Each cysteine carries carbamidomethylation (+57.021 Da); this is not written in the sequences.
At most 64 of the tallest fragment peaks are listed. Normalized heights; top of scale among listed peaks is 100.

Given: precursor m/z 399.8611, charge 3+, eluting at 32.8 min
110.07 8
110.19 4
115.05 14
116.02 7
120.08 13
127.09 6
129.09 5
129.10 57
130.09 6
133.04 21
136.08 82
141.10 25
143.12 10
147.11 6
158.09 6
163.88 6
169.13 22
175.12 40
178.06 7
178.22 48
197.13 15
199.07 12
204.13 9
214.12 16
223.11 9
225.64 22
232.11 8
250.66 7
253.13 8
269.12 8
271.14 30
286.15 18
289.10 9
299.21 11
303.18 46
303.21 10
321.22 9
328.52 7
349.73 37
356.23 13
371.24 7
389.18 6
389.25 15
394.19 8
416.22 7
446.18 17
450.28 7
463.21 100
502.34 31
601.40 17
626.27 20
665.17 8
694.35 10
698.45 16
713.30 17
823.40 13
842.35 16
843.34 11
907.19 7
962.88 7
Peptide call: LK[GG]ESYCQR
Match confidence: very strong
Alternative assignments: none found
Modifications: a diglycine remnant of ubiquitin on K2; Theoretical neutral mass: 1196.5608 Da; Protein's organism: Homo sapiens; Stretches of unproven order: L1-K2
Fragment matches: y1 = 175.12 | y2 = 303.18 | y3 = 463.21 | y3^2 = 232.11 | y4 = 626.27 | y5 = 713.30 | y6 = 842.35 | b2 = 356.23 | y1-17 = 158.09 | y2-17 = 286.15 | y3-17 = 446.18 | immonium C(cam) = 133.04 | immonium Y = 136.08

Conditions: The sample is from Homo sapiens. Experimental condition: strain: HEK293T; material: cells; genotype: mysterin ATPase mutant (K2426A/K2775A) overexpression; extract: K-ε-GG ubiquitin remnant peptide enrichment. Proteolysis was carried out with trypsin. MS/MS on Orbitrap Fusion Lumos, fragmentation by HCD.